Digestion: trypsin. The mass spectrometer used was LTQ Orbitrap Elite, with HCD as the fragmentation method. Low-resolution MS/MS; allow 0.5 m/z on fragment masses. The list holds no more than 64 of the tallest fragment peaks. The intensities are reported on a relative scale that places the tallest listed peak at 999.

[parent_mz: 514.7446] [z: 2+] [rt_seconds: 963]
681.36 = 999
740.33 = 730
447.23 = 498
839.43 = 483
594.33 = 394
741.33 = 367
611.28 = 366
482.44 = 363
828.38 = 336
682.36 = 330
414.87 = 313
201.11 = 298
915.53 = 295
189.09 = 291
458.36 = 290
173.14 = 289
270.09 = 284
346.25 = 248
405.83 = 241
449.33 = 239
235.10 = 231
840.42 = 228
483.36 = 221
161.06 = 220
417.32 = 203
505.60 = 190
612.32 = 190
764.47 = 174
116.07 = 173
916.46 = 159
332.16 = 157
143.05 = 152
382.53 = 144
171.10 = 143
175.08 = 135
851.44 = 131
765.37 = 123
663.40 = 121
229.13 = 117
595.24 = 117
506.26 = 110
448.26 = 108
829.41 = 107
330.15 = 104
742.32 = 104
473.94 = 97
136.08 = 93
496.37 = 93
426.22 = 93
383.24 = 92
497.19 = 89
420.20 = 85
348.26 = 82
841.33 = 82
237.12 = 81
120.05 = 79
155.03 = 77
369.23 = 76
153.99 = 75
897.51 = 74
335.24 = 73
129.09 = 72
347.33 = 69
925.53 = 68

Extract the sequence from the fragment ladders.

The neutral mass of the precursor (m/z 514.7446, 2+) is 1027.475 Da.

We read the y series from the C-terminus, starting from water plus a proton (19.018):
y1 175.08: +156.06 = R
y3 346.25: +171.17 = a gap that fits G + N (order open)
y4 447.23: +100.98 = T
y5 594.33: +147.10 = F
y6 681.36: +87.03 = S
y7 828.38: +147.02 = a mass that would fit F, or M(+15.99)
y8 915.53: +87.15 = S
Mass difference, last y ion to MH+: 112.95 = L/I

The b series is read from the N-terminus and starts from a proton (1.007):
b2 201.11: +200.10 = a gap that fits A + E, or C + P, or L/I + S, or T + V (order open)
b3 348.26: +147.15 = a mass that would fit F, or M(+15.99)
b? 740.33: +392.07 = a gap of unknown composition
MH+ less water exceeds the last b ion by 270.14, corresponding to a gap that fits N + R (order open)

Between the cleavages of b 740.33 and y 346.25, by the precursor mass: 57.09 = G
Between the cleavages of b 740.33 and y 175.08, by the precursor mass: 114.08 = N

The steps fix LS<147.15>SFTGNR, where a mass stands for residues that they leave open. Each L may be isoleucine.

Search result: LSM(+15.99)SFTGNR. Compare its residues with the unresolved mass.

147.15: M(+15.99), 147.035 by calculation
Peptide mass: 1027.476 Da (calculated).

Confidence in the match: 0.99
Labelled peaks: 120.05 -> immonium F | 173.14 -> a2+ | 175.08 -> y1+ | 201.11 -> b2+ | 330.15 -> b3-H2O+ | 346.25 -> y3+ | 348.26 -> b3+ | 414.87 -> y7++ | 447.23 -> y4+ | 448.26 -> y4+ isotope | 458.36 -> y8++ | 594.33 -> y5+ | 595.24 -> y5+ isotope | 681.36 -> y6+ | 682.36 -> y6+ isotope | 740.33 -> b7+ | 741.33 -> b7+ isotope | 828.38 -> y7+ | 829.41 -> y7+ isotope | 897.51 -> y8-H2O+ | 915.53 -> y8+ | 916.46 -> y8+ isotope